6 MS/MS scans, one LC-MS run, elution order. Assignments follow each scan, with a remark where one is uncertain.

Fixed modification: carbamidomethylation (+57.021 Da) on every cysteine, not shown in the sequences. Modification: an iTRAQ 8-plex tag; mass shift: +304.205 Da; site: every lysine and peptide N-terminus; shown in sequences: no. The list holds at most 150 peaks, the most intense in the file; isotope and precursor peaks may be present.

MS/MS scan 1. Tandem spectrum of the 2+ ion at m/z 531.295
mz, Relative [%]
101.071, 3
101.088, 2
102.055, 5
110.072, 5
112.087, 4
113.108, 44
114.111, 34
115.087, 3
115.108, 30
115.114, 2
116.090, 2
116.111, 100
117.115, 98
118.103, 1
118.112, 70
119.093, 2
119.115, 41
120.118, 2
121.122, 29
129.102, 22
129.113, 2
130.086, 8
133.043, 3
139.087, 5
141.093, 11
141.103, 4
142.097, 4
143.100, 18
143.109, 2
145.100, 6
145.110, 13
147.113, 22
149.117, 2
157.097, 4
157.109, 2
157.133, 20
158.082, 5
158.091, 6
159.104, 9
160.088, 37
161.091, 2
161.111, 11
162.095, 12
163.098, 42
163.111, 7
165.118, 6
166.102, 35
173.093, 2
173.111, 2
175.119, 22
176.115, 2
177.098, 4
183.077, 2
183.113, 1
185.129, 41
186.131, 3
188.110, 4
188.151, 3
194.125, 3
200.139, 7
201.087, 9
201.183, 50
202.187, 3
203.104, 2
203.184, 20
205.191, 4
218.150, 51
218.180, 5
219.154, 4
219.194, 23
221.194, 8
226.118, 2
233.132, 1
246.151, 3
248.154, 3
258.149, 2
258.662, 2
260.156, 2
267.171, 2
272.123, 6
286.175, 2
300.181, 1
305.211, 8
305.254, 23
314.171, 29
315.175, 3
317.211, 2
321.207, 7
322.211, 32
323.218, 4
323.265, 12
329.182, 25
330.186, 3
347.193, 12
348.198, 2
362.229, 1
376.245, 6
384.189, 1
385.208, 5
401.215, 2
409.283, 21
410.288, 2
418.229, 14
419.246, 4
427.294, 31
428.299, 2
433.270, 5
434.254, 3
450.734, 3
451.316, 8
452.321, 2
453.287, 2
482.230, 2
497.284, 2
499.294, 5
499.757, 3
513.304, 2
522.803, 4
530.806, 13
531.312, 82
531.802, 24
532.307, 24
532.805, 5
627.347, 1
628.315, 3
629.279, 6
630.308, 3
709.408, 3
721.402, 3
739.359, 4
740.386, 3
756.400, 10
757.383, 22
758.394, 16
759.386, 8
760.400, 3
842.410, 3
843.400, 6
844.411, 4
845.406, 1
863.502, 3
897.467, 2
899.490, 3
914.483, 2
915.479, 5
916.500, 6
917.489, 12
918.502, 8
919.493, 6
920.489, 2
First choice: no confident match

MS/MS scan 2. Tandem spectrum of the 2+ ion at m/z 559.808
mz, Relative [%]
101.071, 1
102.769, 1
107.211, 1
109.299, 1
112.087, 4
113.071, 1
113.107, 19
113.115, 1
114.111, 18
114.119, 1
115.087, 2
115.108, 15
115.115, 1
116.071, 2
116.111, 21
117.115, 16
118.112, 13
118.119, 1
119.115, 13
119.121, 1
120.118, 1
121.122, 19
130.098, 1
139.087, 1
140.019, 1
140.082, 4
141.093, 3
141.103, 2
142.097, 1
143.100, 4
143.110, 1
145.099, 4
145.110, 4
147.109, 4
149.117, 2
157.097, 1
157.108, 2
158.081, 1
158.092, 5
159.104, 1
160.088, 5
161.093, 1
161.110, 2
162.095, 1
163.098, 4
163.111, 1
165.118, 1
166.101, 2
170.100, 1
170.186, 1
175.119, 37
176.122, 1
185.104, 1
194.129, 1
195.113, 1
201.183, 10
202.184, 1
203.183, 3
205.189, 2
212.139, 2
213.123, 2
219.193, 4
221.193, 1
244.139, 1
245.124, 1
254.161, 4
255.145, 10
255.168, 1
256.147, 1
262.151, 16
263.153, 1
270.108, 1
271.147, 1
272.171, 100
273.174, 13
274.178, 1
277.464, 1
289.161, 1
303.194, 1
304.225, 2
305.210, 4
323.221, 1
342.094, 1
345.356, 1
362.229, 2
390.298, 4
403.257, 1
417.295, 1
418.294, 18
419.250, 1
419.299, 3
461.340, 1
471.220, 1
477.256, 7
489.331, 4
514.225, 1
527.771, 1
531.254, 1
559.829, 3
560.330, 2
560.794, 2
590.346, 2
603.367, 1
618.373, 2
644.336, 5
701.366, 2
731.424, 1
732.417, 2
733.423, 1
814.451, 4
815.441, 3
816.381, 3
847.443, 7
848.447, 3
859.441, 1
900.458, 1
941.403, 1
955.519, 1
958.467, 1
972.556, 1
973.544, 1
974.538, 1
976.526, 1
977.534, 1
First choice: LAENDPR
ID confidence: 80%
Could also be: something unlisted (confidence 20%)
Peak annotations: y1 (175.119), y2 (272.171), b1 (418.294), b2 (489.331), b3 (618.373), b4 (732.417), b5 (847.443), y1-H2O (157.108), y1-NH3 (158.092), y2-H2O (254.161), y2-NH3 (255.145), a1 (390.298), a2 (461.340), R-NH3 immonium (112.087), whole tag (305.210), tag reporter (113.107), tag reporter (113.115), tag reporter (114.111), tag reporter (114.119), tag reporter (115.108), tag reporter (115.115), tag reporter (116.111), tag reporter (117.115), tag reporter (118.112), tag reporter (118.119), tag reporter (119.115), tag reporter (119.121), tag reporter (120.118), tag reporter (121.122), y1 iso1 (176.122), y2-NH3 iso1 (256.147), y2 iso1 (273.174), y2 iso2 (274.178), b1 iso1 (419.299), b4 iso1 (733.423), b5 iso1 (848.447)

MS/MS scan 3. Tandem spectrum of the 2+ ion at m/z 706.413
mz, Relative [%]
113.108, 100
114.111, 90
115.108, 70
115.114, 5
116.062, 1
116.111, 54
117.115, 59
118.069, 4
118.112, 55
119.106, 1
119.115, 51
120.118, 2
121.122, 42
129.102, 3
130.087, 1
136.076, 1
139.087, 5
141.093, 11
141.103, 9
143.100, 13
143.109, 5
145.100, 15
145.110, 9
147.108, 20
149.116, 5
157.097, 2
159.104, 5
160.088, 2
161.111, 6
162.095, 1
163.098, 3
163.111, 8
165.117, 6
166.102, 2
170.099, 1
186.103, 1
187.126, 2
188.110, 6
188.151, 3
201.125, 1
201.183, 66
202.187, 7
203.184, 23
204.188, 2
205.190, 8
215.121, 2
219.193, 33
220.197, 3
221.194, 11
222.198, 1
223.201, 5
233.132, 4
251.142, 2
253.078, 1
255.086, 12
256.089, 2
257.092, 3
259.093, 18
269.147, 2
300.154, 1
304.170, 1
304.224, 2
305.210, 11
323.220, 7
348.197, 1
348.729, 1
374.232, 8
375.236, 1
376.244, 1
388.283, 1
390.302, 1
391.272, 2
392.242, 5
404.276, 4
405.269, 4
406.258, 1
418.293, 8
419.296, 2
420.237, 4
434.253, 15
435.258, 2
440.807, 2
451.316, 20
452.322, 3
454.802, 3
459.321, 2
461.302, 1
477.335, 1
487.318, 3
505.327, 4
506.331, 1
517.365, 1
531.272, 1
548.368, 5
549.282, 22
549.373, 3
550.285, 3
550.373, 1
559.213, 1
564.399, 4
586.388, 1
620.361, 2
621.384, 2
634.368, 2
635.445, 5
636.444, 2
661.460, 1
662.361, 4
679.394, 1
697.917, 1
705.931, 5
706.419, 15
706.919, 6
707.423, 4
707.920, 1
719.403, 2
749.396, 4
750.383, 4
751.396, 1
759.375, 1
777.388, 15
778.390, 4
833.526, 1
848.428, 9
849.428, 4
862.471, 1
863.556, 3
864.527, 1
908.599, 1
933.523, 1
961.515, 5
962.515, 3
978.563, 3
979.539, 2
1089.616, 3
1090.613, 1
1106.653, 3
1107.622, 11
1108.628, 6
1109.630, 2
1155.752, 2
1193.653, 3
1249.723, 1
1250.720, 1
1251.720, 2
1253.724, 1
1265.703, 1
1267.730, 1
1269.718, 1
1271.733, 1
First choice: EDLDALK
ID confidence: 70%
Could also be: something unlisted (confidence 30%)
Peak annotations: y1 (451.316), y2 (564.399), y3 (635.445), y5 (863.556), y6 (978.563), b1 (434.253), b2 (549.282), b3 (662.361), b4 (777.388), b5 (848.428), b6 (961.515), b2-H2O (531.272), b4-H2O (759.375), a1 (406.258), a3 (634.368), a4 (749.396), whole tag (305.210), tag reporter (113.108), tag reporter (114.111), tag reporter (115.108), tag reporter (115.114), tag reporter (116.111), tag reporter (117.115), tag reporter (118.112), tag reporter (119.106), tag reporter (119.115), tag reporter (120.118), tag reporter (121.122), b1 iso1 (435.258), y1 iso1 (452.322), b2 iso1 (550.285), y3 iso1 (636.444), b4 iso1 (778.390), b5 iso1 (849.428), b6 iso1 (962.515)

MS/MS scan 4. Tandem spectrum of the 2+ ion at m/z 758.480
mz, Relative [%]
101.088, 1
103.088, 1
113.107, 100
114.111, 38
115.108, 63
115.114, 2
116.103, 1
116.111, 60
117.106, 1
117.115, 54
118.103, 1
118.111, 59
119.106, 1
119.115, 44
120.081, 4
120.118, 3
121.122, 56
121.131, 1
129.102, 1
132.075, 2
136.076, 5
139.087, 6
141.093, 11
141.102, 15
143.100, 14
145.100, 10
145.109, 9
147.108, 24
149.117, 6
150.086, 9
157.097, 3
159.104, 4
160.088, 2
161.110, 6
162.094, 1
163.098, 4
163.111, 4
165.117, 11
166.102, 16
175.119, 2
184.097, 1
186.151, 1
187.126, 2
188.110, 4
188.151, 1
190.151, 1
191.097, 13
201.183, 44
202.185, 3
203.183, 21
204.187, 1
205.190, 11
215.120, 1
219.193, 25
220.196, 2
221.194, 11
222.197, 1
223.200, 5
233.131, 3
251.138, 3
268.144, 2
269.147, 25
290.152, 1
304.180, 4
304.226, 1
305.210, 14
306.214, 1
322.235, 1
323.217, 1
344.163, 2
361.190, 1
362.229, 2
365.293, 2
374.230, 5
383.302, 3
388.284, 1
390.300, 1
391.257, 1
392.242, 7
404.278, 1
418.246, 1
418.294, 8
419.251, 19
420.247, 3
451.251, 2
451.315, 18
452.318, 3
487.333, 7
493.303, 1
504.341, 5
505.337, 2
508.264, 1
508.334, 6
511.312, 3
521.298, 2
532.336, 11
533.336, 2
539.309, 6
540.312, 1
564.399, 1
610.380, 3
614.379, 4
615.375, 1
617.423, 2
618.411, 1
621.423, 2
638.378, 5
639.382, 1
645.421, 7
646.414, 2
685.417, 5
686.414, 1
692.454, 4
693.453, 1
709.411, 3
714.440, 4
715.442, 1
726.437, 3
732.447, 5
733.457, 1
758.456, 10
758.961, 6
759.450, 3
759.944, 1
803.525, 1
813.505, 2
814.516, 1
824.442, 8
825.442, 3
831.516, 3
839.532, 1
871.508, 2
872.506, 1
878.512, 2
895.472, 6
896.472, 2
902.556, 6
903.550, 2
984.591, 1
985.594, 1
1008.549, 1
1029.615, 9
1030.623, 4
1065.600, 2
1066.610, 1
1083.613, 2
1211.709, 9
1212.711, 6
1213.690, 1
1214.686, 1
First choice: none found

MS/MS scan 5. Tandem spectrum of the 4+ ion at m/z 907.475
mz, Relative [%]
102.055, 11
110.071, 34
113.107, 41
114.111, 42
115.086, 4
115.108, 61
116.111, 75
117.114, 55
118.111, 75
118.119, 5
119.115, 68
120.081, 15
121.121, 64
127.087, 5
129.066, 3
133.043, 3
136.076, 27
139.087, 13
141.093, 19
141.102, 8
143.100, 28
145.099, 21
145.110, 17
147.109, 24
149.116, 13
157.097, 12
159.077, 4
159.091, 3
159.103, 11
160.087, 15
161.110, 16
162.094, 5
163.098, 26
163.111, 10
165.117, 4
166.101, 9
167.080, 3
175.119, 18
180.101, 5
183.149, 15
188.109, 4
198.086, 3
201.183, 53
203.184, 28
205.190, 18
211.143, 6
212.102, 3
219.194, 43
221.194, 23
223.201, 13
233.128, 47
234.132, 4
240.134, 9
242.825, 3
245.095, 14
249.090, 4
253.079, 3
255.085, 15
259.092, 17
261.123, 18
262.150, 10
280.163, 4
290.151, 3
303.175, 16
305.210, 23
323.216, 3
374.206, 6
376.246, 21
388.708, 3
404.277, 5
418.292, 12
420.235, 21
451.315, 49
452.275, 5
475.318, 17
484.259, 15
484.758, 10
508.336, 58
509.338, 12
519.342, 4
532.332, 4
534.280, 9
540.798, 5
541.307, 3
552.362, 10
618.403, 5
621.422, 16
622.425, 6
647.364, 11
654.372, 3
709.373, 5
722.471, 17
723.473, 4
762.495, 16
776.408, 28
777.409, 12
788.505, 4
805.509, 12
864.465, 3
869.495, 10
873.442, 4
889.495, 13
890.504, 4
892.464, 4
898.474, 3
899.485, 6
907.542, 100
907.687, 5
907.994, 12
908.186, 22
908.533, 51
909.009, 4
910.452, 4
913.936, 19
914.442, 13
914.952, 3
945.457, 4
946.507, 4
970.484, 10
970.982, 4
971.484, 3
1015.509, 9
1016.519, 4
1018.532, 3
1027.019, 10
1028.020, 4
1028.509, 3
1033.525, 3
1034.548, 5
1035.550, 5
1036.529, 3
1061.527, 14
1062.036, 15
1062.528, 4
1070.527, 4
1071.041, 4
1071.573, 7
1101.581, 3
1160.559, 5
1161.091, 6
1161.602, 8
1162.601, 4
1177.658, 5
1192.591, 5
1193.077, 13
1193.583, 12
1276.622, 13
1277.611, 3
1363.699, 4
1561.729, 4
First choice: no peptide assigned

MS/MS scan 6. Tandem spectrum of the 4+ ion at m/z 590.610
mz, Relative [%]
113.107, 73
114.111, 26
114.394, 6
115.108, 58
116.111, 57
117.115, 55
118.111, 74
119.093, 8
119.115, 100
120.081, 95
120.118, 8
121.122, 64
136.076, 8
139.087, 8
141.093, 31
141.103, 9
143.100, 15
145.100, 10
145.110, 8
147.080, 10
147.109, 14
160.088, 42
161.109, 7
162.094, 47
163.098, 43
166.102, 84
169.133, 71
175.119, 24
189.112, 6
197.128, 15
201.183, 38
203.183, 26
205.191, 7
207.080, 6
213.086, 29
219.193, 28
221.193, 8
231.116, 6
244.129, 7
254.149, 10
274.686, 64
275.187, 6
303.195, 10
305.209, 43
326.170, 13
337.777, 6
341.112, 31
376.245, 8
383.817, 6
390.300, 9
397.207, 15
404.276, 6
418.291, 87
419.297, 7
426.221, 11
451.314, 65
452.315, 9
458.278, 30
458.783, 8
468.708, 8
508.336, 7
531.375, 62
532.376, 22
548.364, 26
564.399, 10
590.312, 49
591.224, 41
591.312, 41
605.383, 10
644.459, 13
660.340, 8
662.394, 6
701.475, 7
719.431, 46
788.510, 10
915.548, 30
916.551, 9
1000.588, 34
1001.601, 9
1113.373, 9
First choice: ILLGSPDLAFIPVGGGPK
ID confidence: 99%
Modified residues: only the fixed ones | Bond coverage: 11 of 17 | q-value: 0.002 | Stretches of unproven order: P6-D7, L8-I11, P12-V13
Peak annotations: y1 (451.314), y2 (548.364), y2^2+ (274.686), y3 (605.383), y3^2+ (303.195), y5 (719.431), y7 (915.548), y7^2+ (458.278), b1 (418.291), b2 (531.375), b3 (644.459), b4 (701.475), b5 (788.510), b7 (1000.588), a1 (390.300), int PVG (254.149), int PDL (326.170), int PDLA (397.207), whole tag (305.209), tag reporter (113.107), tag reporter (114.111), tag reporter (115.108), tag reporter (116.111), tag reporter (117.115), tag reporter (118.111), tag reporter (119.115), tag reporter (120.118), tag reporter (121.122), y2^2+ iso1 (275.187), b1 iso1 (419.297), y1 iso1 (452.315), y7^2+ iso1 (458.783), b2 iso1 (532.376), y7 iso1 (916.551)

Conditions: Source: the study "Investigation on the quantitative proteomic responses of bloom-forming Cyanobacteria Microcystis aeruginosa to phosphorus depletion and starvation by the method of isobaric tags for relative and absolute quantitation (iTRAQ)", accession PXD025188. The sample material stems from Microcystis aeruginosa. Sample conditions: strain: FACHB-905; material: cells; medium: BG-11 with varied phosphorus; time: 7 days; mixed conditions: phosphorus 5.4 mg/L (2 replicates), 0.054 mg/L (3 replicates), 0 mg/L (3 replicates); fraction: SCX fraction 7. Peptides were produced with trypsin as the protease. The spectra come from Q Exactive HF, and fragmentation was by HCD.